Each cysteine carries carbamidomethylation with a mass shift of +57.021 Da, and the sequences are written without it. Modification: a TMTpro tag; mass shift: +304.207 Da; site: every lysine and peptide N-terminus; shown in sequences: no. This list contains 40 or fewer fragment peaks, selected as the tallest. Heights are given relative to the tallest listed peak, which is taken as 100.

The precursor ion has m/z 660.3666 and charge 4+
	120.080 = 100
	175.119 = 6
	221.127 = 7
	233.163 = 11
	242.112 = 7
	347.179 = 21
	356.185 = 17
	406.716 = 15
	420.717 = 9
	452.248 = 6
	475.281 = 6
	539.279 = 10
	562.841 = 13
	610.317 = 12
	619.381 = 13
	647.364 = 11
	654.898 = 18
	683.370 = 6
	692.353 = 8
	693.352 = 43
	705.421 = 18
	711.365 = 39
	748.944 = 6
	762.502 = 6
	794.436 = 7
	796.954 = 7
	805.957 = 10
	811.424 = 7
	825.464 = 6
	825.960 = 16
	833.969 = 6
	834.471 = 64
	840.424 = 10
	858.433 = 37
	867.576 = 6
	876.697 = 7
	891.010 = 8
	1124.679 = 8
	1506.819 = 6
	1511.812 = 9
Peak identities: y1 +R at 175.119 | y4 +LFK at 867.576 | y6 +QE at 1124.679 | y6++ at 562.841 | y7++ +I at 619.381 | y8++ +A at 654.898 | y9++ +T at 705.421 | y10++ +S at 748.944 | y11++ +N at 805.957 | y12++ +G at 834.471 | y13++ +I at 891.010 | b1 +M[Oxidation] at 452.248 | b2 +S at 539.279 | b3 +A at 610.317 | b4 +T at 711.365 | b5 +F at 858.433 | y11-H2O++ at 796.954 | y12-H2O++ at 825.464 | y12-NH3++ at 825.960 | b2-CH4SO at 475.281 | b4-CH4SO at 647.364 | b4-H2O at 693.352 | b5-CH4SO at 794.436 | b5-H2O at 840.424 | a4 at 683.370 | Imm-F at 120.080
Best candidate: M[Oxidation]SATFIGNSTAIQELFKR
Confidence: very likely
Alternative assignments: M[Oxidation]ASTFIGNSTAIQELFKR - long shot
The evidence is split between these peptides.
Precursor mass error: -2.7 ppm | Matched intensity: 78% | Bonds covered: 14 of 17 | Measured neutral mass: 2637.437 Da | Residues whose order the peaks leave open: Q13-E14, L15-K17

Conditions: Sampled organism(s): Homo sapiens. The sample: run type: fraction series; material: spinal cord tissue; extract: high-pH reversed-phase peptide fraction; fraction: 28. Digest: trypsin. MS2 spectra: HCD, acquired on Orbitrap Astral.